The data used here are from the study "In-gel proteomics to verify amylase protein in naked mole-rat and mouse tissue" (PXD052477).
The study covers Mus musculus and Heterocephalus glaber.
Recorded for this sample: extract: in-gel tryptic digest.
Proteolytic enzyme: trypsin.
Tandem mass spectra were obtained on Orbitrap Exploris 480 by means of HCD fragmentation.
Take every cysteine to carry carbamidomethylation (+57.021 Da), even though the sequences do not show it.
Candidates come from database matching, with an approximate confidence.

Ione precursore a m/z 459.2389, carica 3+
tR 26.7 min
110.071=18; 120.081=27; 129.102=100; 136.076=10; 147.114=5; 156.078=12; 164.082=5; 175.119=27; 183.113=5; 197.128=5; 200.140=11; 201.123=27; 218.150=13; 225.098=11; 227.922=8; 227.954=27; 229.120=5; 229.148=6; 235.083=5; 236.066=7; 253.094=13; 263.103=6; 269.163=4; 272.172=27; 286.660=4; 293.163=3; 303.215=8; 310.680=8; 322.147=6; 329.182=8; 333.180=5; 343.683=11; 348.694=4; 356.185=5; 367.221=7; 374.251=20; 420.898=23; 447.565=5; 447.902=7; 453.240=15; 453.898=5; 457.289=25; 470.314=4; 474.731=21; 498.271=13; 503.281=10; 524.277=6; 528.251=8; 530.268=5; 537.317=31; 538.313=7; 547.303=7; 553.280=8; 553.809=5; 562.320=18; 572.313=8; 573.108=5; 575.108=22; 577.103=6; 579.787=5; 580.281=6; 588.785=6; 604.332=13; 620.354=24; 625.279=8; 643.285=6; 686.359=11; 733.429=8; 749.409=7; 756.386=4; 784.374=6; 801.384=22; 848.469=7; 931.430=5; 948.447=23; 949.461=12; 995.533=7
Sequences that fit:
  AKEVFDNDGKPR (0.99)
Mods: none
Elemental formula: C59H94N18O20
Matched intensity: 27%
Cleavages seen: 9 of 11
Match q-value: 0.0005
Measured neutral mass: 1374.695 Da
Termini: one end was not made by the enzyme
Assigned peaks: 120.08 [immonium F], 175.12 [y1], 183.11 [b2-17], 200.14 [b2], 229.15 [y4^2], 272.17 [y2], 286.66 [y5^2], 329.18 [b3], 343.68 [y6^2], 457.29 [y4], 474.73 [y8^2], 572.31 [y5], 588.79 [y10^2], 686.36 [y6], 801.38 [y7], 931.43 [y8-17], 948.45 [y8]